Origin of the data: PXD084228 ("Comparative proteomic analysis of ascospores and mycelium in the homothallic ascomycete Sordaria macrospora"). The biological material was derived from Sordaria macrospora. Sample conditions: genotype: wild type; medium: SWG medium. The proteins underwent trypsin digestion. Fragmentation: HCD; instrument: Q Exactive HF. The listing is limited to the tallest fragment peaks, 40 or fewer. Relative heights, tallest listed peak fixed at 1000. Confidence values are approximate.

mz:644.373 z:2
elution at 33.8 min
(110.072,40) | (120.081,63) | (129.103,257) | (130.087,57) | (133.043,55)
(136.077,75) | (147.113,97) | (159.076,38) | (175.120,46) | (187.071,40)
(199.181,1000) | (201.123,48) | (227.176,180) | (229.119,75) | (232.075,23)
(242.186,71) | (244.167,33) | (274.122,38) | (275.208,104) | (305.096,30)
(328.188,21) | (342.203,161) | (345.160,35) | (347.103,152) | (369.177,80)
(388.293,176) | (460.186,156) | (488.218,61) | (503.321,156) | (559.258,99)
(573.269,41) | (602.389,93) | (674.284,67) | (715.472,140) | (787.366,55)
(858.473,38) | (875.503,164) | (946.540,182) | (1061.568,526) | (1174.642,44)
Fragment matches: 147.113 (y_1+) | 275.208 (y_2+) | 388.293 (y_3+) | 503.321 (y_4+) | 602.389 (y_5+) | 715.472 (y_6+) | 875.503 (y_7+) | 946.540 (y_8+) | 1061.568 (y_9+) | 1174.642 (y_10+) | 227.176 (b_2+) | 342.203 (b_3+) | 573.269 (b_5+) | 129.103 (y_1-H2O+) | 130.087 (y_1-NH3+) | 858.473 (y_7-NH3+) | 199.181 (a_2+) | 159.076 (int(DA-CO)) | 187.071 (int(DA)) | 201.123 (int(ID-CO)) | 229.119 (int(ID)) | 232.075 (int(AC[+57.0215])) | 242.186 (int(LK)) | 274.122 (int(C[+57.0215]L)) | 328.188 (int(LVD)) | 345.160 (int(AC[+57.0215]L)) | 347.103 (int(DAC[+57.0215])) | 460.186 (int(IDAC[+57.0215])) | 488.218 (int(C[+57.0215]LVD)) | 133.043 (C(cam) immonium)
Top hit: LIDAC[+57.0215]LVDLKK 99%
Molecular formula: C57H102N14O17S
Calculated monoisotopic mass: 1286.7268 Da
Explained intensity: 88%
Backbone bonds with an ion: 10 of 10
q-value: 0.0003
Protein match: Malate dehydrogenase (SMACR_08400, A0A8S8ZBS2)
Protein positions: 310-320
Observed mass: 1286.731 Da